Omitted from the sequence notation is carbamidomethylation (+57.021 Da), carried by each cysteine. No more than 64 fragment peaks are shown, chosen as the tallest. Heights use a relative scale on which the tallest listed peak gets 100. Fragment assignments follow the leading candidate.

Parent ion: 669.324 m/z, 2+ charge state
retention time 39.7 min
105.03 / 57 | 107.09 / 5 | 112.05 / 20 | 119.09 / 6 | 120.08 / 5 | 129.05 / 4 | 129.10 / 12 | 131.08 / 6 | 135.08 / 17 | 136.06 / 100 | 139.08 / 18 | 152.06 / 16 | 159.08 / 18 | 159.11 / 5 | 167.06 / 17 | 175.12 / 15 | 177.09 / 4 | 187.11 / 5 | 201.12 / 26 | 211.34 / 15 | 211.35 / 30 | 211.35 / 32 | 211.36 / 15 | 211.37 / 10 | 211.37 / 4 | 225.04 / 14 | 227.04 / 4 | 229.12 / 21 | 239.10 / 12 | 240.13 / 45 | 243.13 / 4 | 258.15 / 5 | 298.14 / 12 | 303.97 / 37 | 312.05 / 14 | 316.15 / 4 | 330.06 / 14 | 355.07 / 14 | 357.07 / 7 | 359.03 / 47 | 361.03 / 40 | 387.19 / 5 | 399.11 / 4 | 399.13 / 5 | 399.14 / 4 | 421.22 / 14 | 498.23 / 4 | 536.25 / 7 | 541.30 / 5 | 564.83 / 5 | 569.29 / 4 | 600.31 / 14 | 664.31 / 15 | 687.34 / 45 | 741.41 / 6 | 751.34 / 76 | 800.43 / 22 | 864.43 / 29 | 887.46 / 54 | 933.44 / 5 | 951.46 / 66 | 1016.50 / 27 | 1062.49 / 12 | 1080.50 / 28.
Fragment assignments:
  131.08 a2
  159.08 b2
  175.12 y1
  240.13 b3-H2O
  258.15 b3
  298.14 int. SVE-H2O
  316.15 int. SVE
  387.19 b4
  421.22 y3
  536.25 y4
  569.29 b6-H2O
  600.31 y5-CH4SO
  664.31 y5
  687.34 y6-CH4SO
  751.34 y6
  800.43 y7-CH4SO
  864.43 y7
  887.46 y8-CH4SO
  933.44 y8-H2O
  951.46 y8
  1016.50 y9-CH4SO
  1062.49 y9-H2O
  1080.50 y9
Best candidate: ASVESLSQDVM(ox)R (99%)
Formula: C53H92N16O22S
Bond coverage: 9 of 11
Taxon: Mus musculus

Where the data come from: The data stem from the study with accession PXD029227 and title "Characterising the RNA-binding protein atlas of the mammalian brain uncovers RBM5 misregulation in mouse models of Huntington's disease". Species of origin: Mus musculus. Conditions of this sample: material: brain hemisphere dissociated cells; genotype: wild type (R6/2 littermate); treatment: not cross-linked; extract: oligo(dT) pull-down of RNA-bound peptides; method: Q Exactive HF, C18 nanoLC, DDA. Digestion was done with trypsin. Which fragmentation method? HCD.